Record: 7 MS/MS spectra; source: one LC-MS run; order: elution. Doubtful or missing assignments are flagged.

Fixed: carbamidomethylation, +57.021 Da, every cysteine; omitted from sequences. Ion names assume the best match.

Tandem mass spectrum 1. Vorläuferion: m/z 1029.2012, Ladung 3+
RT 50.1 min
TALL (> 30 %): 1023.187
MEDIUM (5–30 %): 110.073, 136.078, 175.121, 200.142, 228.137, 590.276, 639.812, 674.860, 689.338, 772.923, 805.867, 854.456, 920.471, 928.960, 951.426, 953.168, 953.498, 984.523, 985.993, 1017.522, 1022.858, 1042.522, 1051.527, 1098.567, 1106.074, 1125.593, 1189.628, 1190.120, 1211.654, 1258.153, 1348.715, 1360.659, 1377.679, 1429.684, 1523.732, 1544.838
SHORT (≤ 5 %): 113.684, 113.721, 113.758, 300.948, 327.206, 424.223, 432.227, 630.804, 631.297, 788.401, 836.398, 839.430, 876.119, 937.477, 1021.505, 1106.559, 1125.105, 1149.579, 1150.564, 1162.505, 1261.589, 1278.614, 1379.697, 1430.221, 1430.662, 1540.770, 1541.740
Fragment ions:
m/z 110.073: imm H
m/z 136.078: imm Y
m/z 175.121: y(1)
m/z 200.142: a(2)
m/z 228.137: b(2)
m/z 327.206: b(3)
m/z 424.223: b(4)-H2O
m/z 432.227: y(4)
m/z 674.860: y(12)++
m/z 689.338: y(6)
m/z 772.923: y(14)++
m/z 788.401: y(7)
m/z 854.456: y(15)++
m/z 928.960: b(16)-NH3++
m/z 937.477: b(16)++
m/z 953.168: y(25)+++
m/z 953.498: y(25)+++ 13C
m/z 984.523: y(9)
m/z 1022.858: precursor-H2O+++
m/z 1023.187: precursor-NH3+++
m/z 1042.522: b(18)-NH3++
m/z 1098.567: y(10)
m/z 1125.105: y(20)++
m/z 1189.628: b(21)-H2O++
m/z 1190.120: b(21)-NH3++
m/z 1211.654: y(11)
m/z 1258.153: y(22)++
m/z 1348.715: y(12)
m/z 1379.697: y(24)++
m/z 1523.732: b(13)-NH3
m/z 1540.770: b(13)
m/z 1544.838: y(14)
First choice: QVVDKHEDVEVVYPVHLNPVVQEAADR via the M+1 peak (0.90)
Modifications: none | Elemental formula: C136H214N38O44 | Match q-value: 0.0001 | Source protein: UDP-N-acetylglucosamine 2-epimerase (non-hydrolyzing) (wecB, A0AAW9K2E1)

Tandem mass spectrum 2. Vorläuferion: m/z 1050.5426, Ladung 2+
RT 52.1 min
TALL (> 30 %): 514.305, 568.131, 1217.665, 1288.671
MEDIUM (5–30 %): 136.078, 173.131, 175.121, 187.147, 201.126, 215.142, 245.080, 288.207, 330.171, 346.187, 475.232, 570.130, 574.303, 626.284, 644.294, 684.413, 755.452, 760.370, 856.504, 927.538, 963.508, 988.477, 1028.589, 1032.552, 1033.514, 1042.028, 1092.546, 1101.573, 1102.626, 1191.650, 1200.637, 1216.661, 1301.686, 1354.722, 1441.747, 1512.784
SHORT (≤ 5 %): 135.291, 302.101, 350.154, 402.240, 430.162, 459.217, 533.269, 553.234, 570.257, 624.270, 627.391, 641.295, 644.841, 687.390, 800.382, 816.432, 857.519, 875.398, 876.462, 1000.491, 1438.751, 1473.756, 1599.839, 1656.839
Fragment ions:
m/z 136.078: imm Y
m/z 173.131: a(2)
m/z 175.121: y(1)
m/z 201.126: b(2)
m/z 288.207: y(2)
m/z 330.171: b(3)
m/z 514.305: y(4)
m/z 570.257: b(6)-H2O
m/z 627.391: y(5)
m/z 641.295: b(7)-H2O
m/z 684.413: y(6)
m/z 755.452: y(7)
m/z 856.504: y(8)
m/z 927.538: y(9)
m/z 1028.589: y(10)
m/z 1191.650: y(11)
m/z 1354.722: y(12)
m/z 1441.747: y(13)
m/z 1512.784: y(14)
m/z 1599.839: y(15)
m/z 1656.839: y(16)
First choice: SIENGSASYYTATAGLPELR (0.90)
Modifications: none | Elemental formula: C91H142N24O33 | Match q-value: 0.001 | Source protein: Aminotransferase (RAK27_17660, A0AAW9K716)

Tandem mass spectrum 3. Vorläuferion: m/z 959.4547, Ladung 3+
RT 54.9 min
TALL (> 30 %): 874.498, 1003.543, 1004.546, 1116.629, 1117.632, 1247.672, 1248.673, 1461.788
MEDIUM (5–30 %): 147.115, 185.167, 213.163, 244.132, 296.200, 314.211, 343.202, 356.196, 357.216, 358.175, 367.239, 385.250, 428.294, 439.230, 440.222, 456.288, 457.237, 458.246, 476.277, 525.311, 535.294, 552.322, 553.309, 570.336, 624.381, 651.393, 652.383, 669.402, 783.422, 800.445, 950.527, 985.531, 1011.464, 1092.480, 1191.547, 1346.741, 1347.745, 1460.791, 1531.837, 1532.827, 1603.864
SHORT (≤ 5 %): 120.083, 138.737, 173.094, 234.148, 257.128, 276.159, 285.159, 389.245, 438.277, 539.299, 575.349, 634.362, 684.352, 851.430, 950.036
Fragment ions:
m/z 120.083: imm F
m/z 147.115: y(1)
m/z 234.148: y(2)
m/z 851.430: b(7)
m/z 1011.464: b(8)
m/z 1092.480: y(9)
m/z 1191.547: y(10)
First choice: QHLCLAQCPAFEEVVDTQM[+15.9949]YGFSK via the M+2 peak (0.55)

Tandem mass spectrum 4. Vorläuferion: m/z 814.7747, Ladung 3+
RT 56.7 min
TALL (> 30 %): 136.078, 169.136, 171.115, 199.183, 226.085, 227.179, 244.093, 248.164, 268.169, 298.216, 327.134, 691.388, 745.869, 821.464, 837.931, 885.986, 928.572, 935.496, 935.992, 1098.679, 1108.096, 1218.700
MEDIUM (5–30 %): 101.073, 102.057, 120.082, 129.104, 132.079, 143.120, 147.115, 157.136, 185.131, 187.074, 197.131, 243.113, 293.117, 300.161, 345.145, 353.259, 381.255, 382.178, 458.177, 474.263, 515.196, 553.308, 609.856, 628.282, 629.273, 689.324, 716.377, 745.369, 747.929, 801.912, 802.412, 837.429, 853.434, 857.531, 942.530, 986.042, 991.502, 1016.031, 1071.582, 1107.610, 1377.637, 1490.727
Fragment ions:
m/z 102.057: imm E
m/z 120.082: imm F
m/z 129.104: y(1)-H2O
m/z 136.078: imm Y
m/z 143.120: a(2)
m/z 147.115: y(1)
m/z 171.115: b(2)
m/z 248.164: y(2)
m/z 300.161: b(3)
m/z 609.856: y(11)++
m/z 691.388: y(12)++
m/z 747.929: y(13)++
m/z 821.464: y(14)++
m/z 885.986: y(15)++
m/z 942.530: y(16)++
m/z 986.042: y(17)++
m/z 1071.582: y(19)++
m/z 1218.700: y(11)
First choice: LGEGNSLEFIYPTARPFSTLTK via the M+1 peak (0.99)
Modifications: none | Elemental formula: C112H173N27O34 | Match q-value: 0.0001 | Source protein: Two-component system activity regulator YycH (yycH, A0AAW9K5I2)

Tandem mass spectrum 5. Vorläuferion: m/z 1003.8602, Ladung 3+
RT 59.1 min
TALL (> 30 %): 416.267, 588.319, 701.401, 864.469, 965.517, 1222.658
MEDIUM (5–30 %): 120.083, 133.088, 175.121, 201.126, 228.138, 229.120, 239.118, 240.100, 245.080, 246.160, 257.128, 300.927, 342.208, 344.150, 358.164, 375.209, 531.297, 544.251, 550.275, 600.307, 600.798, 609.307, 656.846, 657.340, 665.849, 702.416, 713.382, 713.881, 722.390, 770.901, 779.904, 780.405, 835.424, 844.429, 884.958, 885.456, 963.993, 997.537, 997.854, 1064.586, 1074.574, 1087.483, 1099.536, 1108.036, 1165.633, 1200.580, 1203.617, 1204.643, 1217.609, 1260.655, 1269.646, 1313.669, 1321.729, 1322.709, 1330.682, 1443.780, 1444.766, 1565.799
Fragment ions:
m/z 175.121: y(1)
m/z 201.126: int(TV)
m/z 228.138: int(QV)
m/z 229.120: int(VE)
m/z 239.118: b(2)-H2O
m/z 240.100: b(2)-NH3
m/z 245.080: int(DE)
m/z 246.160: y(2)
m/z 257.128: b(2)
m/z 342.208: int(LID)
m/z 344.150: int(DEV)
m/z 358.164: int(IDE)
m/z 416.267: y(4)
m/z 531.297: y(5)
m/z 544.251: b(9)-NH3++
m/z 588.319: y(6)
m/z 600.307: b(10)-H2O++
m/z 600.798: b(10)-NH3++
m/z 609.307: b(10)++
m/z 656.846: b(11)-H2O++
m/z 657.340: b(11)-NH3++
m/z 665.849: b(11)++
m/z 701.401: y(7)
m/z 713.382: b(12)-H2O++
m/z 713.881: b(12)-NH3++
m/z 722.390: b(12)++
m/z 770.901: b(13)-H2O++
m/z 779.904: b(13)++
m/z 780.405: b(13)++ 13C
m/z 835.424: b(14)-H2O++
m/z 844.429: b(14)++
m/z 864.469: y(8)
m/z 884.958: b(15)-H2O++
m/z 885.456: b(15)-NH3++
m/z 963.993: b(17)-H2O++
m/z 965.517: y(9)
m/z 997.854: precursor-NH3+++
m/z 1064.586: y(10)
m/z 1074.574: y(20)++
m/z 1165.633: y(11)
m/z 1200.580: b(10)-NH3
m/z 1204.643: y(12)-H2O
m/z 1217.609: b(10)
m/z 1222.658: y(12)
m/z 1313.669: b(11)-NH3
m/z 1321.729: y(13)
m/z 1330.682: b(11)
m/z 1443.780: b(12)
m/z 1565.799: y(15)
First choice: QQVEGYRNELLIDEVGTVTYIGDGIAR via the M+1 peak (0.99)
Modifications: none | Elemental formula: C131H210N36O45 | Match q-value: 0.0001 | Source protein: ATP synthase subunit alpha (atpA, A0AAW9K0G7)

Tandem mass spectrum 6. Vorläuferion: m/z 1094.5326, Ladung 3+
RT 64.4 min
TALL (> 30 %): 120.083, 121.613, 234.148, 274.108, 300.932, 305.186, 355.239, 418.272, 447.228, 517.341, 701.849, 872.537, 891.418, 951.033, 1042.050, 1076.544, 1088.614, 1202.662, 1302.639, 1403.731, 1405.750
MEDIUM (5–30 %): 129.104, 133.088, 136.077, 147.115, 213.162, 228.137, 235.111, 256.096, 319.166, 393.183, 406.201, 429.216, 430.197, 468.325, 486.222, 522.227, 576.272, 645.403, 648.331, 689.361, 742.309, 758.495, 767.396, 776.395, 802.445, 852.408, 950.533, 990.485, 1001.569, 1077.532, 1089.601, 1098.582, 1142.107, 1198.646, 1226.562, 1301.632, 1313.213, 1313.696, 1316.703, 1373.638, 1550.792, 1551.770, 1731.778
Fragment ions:
m/z 120.083: imm F
m/z 129.104: y(1)-H2O
m/z 136.077: imm Y
m/z 147.115: y(1)
m/z 213.162: int(VL)
m/z 228.137: int(NL)
m/z 234.148: y(2)
m/z 235.111: int(FS)
m/z 256.096: b(3)-H2O
m/z 274.108: b(3)
m/z 305.186: y(3)
m/z 418.272: y(4)
m/z 517.341: y(5)
m/z 522.227: b(5)
m/z 645.403: y(6)
m/z 742.309: b(7)
m/z 758.495: y(7)
m/z 767.396: y(14)-NH3++
m/z 872.537: y(8)
m/z 1001.569: y(9)
m/z 1076.544: y(20)-NH3++
m/z 1088.614: y(10)
m/z 1202.662: y(11)
m/z 1226.562: b(11)
m/z 1316.703: y(12)
m/z 1373.638: b(12)
m/z 1403.731: y(13)
m/z 1550.792: y(14)
m/z 1731.778: b(16)
First choice: ASDFTGYFSHLFSN[+0.9840]GVFSNNSENLQVLASK (0.90)
Modifications: deamidation on N14 | Elemental formula: C147H213N37O49 | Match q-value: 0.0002 | Source protein: Baseplate upper protein immunoglobulin like domain-containing protein (RAK27_06020, A0AAW9JRI8)

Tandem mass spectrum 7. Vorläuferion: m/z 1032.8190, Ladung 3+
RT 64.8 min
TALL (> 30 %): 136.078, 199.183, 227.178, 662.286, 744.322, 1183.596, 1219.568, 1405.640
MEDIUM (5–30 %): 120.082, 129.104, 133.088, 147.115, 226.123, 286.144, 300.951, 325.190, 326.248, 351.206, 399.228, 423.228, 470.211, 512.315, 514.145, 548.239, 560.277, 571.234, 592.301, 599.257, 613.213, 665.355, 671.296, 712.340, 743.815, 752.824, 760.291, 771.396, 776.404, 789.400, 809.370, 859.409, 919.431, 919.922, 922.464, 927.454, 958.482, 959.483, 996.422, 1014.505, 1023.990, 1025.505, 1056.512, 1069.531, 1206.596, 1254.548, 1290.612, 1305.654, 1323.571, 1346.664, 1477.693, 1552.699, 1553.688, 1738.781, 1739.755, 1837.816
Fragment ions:
m/z 120.082: imm F
m/z 129.104: y(1)-H2O
m/z 136.078: imm Y
m/z 147.115: y(1)
m/z 325.190: int(PQV)
m/z 470.211: y(3)
m/z 571.234: b(10)++
m/z 592.301: y(9)++
m/z 599.257: y(4)
m/z 662.286: b(12)-H2O++
m/z 671.296: b(12)++
m/z 712.340: y(5)
m/z 743.815: b(13)-H2O++
m/z 744.322: b(13)-H2O++ 13C
m/z 752.824: b(13)++
m/z 809.370: b(14)++
m/z 859.409: y(6)
m/z 958.482: y(7)
m/z 959.483: y(7) 13C
m/z 1183.596: y(9)
m/z 1254.548: b(11)
m/z 1323.571: b(12)-H2O
m/z 1346.664: y(10)
m/z 1477.693: y(11)
First choice: M[+15.9949]GEEPTHEDVLSYIMYPQVFLEYCK via the M+2 peak (0.90)
Modifications: oxidation on M1 | Elemental formula: C139H204N30O44S3 | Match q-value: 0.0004 | Source protein: Pyruvate carboxylase (RAK27_16805, A0AAW9K6R5)

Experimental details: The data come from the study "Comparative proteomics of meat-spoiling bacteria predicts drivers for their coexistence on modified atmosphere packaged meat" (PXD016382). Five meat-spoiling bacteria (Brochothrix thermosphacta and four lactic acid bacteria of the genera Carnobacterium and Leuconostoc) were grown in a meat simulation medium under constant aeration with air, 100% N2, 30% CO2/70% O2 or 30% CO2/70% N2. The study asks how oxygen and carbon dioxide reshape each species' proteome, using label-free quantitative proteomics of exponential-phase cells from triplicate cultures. The sample: material: bacterial cells; medium: meat simulation medium; time: exponential growth phase. Enzyme: trypsin. MS2 spectra: HCD, acquired on Q Exactive HF-X.